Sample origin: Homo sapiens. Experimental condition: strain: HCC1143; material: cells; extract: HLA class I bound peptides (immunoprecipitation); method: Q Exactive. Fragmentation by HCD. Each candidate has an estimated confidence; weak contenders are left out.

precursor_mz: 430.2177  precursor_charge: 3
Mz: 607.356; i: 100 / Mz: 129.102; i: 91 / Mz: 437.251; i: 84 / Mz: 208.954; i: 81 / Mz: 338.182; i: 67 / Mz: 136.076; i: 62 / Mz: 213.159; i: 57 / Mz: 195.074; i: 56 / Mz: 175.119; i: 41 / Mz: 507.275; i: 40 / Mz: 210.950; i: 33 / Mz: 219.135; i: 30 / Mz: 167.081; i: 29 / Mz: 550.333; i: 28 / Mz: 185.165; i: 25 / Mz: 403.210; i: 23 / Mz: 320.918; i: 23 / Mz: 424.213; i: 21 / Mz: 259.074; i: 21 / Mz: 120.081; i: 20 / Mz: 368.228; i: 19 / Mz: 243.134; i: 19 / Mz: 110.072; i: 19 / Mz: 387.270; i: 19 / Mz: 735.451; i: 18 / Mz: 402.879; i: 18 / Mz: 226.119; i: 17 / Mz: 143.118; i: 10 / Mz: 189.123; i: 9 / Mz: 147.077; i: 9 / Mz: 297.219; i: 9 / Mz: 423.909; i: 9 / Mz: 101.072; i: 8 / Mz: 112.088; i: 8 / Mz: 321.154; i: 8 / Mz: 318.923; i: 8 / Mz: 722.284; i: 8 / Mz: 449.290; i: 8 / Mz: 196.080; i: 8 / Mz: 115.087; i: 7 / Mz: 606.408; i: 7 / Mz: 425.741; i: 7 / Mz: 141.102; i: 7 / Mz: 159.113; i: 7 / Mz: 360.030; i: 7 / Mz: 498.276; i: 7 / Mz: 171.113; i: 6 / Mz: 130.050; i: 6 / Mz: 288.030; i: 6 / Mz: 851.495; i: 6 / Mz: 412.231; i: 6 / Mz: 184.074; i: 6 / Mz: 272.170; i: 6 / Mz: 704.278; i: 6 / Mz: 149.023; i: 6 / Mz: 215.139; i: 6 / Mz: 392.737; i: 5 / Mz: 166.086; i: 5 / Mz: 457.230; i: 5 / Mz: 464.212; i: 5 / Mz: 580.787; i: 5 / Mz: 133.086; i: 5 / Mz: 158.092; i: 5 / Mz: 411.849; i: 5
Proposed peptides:
- QM[+15.9949]YDKGLVYR (99%)
Modifications: oxidation on M2; Matched intensity: 50%; Organism: Homo sapiens; Neutral mass: 1287.631 Da; Order taken from the database: none
Marked peaks: 101.072 [a1]; 112.088 [imm R-NH3]; 136.076 [imm Y]; 143.118 [int(GL-CO)]; 158.092 [y1-NH3]; 171.113 [int(GL)]; 175.119 [y1]; 185.165 [int(LV-CO)]; 213.159 [int(LV)]; 259.074 [b2-NH3]; 321.154 [y2-NH3]; 338.182 [y2]; 368.228 [y6++]; 424.213 [prec-H2O+++]; 425.741 [y7++]; 437.251 [y3]; 464.212 [int(YDKG)]; 507.275 [y8++]; 550.333 [y4]; 580.787 [y9++]; 607.356 [y5]; 722.284 [b6-NH3]; 735.451 [y6]